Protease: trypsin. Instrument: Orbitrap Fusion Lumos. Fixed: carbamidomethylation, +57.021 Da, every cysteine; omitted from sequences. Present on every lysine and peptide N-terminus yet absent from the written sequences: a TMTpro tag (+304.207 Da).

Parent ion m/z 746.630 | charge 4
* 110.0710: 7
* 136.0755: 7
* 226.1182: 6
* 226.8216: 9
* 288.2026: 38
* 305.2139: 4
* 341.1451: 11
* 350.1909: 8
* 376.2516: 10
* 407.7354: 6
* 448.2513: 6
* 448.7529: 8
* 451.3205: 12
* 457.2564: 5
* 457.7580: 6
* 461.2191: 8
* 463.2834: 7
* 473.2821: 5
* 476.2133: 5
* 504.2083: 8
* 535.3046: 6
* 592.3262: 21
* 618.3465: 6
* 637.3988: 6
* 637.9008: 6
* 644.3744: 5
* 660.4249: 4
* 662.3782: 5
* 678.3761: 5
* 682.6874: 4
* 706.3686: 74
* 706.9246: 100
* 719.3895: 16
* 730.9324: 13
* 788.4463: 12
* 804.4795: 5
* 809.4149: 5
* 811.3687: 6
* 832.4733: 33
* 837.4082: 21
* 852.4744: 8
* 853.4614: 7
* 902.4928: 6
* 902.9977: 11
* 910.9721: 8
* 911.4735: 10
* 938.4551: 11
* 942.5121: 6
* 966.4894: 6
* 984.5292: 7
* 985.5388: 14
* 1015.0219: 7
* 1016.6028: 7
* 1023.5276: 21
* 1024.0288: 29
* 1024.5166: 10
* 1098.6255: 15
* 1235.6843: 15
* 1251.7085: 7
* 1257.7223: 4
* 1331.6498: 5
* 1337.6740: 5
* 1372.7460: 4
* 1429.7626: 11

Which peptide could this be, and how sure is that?
ASENMTPQDYIGHHLNNLQLDLR [near certain]

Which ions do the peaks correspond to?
{"Imm-H": 110.0710, "Imm-Y": 136.0755, "internal PQ": 226.1182, "y(2)": 288.2026, "intact tag": 305.2139, "internal PQD": 341.1451, "b(1)": 376.2516, "b(2)": 463.2834, "internal PQDY": 504.2083, "b(3)": 592.3262, "y(10)++": 618.3465, "y(5)": 644.3744, "a(4)": 678.3761, "y(17)+++": 682.6874, "b(4)": 706.3686, "a(5)": 809.4149, "b(5)": 837.4082, "y(14)++": 853.4614, "y(15)++": 910.9721, "y(15)++ iso1": 911.4735, "b(6)": 938.4551, "y(16)-NH3++": 966.4894, "y(8)": 985.5388, "y(17)-NH3++": 1015.0219, "y(17)++": 1023.5276, "y(17)++ iso1": 1024.0288, "y(9)": 1098.6255, "y(10)": 1235.6843, "y(11)": 1372.7460, "y(12)": 1429.7626}

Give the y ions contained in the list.
y2, y5, y8, y9, y10, y11, y12, y14, y15 and y17.

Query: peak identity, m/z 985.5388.
The ion y(8) accounts for m/z 985.5388: the last 8 residues (NNLQLDLR), charge 1+.